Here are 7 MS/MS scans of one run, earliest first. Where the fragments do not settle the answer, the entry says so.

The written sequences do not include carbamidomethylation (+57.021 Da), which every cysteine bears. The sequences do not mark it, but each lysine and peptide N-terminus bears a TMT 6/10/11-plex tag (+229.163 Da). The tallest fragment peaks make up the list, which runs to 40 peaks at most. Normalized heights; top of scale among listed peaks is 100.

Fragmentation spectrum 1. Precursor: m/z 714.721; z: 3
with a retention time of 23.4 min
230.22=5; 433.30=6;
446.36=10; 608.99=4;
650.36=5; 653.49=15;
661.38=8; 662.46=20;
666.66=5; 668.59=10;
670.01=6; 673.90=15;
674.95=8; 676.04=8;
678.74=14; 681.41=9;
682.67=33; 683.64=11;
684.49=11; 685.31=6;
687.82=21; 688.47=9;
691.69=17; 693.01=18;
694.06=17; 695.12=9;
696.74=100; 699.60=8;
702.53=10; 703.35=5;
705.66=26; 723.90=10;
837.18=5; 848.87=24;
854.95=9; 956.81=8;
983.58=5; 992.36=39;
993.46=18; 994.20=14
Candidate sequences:
* TDGSQKTESSTEGK, fairly high
What each peak is:
696.74  b(9)^2+
848.87  y(12)^2+
687.82  b(9)-18^2+
653.49  b(8)^2+
446.36  b(2)
433.30  y(2)

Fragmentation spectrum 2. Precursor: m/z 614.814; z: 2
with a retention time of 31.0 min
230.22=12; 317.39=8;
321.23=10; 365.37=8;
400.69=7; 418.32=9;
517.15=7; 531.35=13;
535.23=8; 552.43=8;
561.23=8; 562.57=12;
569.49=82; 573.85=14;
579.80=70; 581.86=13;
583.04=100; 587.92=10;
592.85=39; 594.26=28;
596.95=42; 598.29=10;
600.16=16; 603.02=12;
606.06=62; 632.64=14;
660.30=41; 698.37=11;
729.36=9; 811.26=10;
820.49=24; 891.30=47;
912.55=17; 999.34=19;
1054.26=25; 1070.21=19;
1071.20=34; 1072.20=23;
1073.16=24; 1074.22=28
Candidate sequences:
* STLECAYR, high
What each peak is:
569.49  y(4)
606.06  parent-18^2+
891.30  b(6)
660.30  b(4)
820.49  b(5)
912.55  y(7)
531.35  b(3)
698.37  y(5)
321.23  y(2)-17
811.26  y(6)
418.32  b(2)
317.39  b(1)
552.43  y(4)-17

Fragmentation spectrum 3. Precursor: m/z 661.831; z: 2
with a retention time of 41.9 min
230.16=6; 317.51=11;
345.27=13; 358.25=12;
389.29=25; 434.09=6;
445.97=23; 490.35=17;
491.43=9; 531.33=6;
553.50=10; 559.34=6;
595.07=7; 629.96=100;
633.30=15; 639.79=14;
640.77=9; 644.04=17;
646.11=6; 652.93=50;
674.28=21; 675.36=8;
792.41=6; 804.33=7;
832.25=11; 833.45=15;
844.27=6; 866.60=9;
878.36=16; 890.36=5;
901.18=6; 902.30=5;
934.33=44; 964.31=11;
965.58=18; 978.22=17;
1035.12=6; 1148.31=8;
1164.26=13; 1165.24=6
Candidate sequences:
* DWGSGSDTLR, high
What each peak is:
652.93  parent-18^2+
934.33  b(7)
389.29  y(3)
978.22  y(9)
345.27  b(1)
1148.31  b(9)
792.41  y(8)
531.33  b(2)

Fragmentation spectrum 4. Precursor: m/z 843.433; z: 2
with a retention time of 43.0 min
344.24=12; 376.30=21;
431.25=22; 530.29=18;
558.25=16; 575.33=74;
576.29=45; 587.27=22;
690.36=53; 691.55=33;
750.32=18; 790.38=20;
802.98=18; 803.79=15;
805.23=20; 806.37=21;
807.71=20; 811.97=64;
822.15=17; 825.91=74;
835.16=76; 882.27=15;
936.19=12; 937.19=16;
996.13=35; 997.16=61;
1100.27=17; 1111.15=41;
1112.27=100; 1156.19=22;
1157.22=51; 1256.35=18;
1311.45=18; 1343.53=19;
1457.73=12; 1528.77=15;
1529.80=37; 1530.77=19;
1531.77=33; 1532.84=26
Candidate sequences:
* NSVGYMDDQAK, high
What each peak is:
575.33  y(3)
690.36  y(4)
587.27  b(4)
431.25  b(2)
1156.19  y(8)
376.30  y(1)
805.23  y(5)
750.32  b(5)
530.29  b(3)
558.25  y(3)-17
344.24  b(1)
936.19  y(6)

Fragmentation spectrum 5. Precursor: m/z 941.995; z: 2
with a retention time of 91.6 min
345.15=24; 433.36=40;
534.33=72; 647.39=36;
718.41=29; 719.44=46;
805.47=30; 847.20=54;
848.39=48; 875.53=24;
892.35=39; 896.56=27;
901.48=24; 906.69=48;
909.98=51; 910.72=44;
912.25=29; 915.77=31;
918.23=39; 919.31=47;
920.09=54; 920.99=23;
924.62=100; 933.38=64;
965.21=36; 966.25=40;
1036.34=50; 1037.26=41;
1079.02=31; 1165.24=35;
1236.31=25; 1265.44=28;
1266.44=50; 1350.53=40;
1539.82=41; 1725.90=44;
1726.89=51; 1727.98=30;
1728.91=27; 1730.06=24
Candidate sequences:
* DCLTQACSALTGK, high
What each peak is:
534.33  y(3)
847.20  b(5)
1036.34  y(8)
1037.26  y(8) iso1
433.36  y(2)
918.23  b(6)
647.39  y(4)
965.21  y(7)
1165.24  b(8)
805.47  y(6)
718.41  y(5)
1265.44  y(10)
1236.31  b(9)
901.48  b(6)-17
345.15  b(1)

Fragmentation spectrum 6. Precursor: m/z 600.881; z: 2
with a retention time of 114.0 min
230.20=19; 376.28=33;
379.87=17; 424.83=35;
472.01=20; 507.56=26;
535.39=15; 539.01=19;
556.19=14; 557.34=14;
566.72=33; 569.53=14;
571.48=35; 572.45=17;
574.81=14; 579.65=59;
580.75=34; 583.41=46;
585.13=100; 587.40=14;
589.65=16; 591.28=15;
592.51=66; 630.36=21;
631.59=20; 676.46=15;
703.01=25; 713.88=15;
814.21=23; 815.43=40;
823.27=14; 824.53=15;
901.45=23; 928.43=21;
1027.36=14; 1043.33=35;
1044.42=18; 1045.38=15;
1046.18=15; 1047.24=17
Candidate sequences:
* ALSELALVR, low
What each peak is:
571.48  y(5)
630.36  b(4)
572.45  y(5) iso1

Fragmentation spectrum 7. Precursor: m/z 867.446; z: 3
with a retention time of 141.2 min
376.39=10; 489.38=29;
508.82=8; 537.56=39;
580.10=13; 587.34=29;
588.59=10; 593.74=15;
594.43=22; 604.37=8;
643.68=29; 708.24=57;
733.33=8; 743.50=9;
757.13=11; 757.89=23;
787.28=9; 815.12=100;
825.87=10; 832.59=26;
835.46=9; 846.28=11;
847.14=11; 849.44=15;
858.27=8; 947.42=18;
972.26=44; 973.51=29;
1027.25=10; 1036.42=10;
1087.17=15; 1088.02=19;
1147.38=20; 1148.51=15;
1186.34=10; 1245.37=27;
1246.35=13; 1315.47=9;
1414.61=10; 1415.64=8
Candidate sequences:
* QYGTISHGIVEVDPMLTPEER, fairly high
What each peak is:
815.12  b(13)^2+
708.24  y(12)^2+ or b(11)^2+
972.26  y(8)
537.56  b(8)^2+
643.68  b(10)^2+
757.89  b(12)^2+
593.74  y(10)^2+ or b(9)^2+
1027.25  b(17)-18^2+
1414.61  y(12) or b(11)
1036.42  b(17)^2+
1315.47  y(11)
508.82  b(7)^2+

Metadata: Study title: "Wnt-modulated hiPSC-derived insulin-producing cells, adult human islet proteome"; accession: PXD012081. The sample is from Homo sapiens. Recorded for this sample: run type: fraction series; material: hiPSC-derived pancreatic endocrine cells and adult pancreatic islets (mixed in TMT pool); extract: basic pH reversed-phase peptide fraction. The protease here was trypsin. Mass spectrometer: Orbitrap Fusion. Fragmentation method: CID. Fragment tolerance: 0.5 m/z.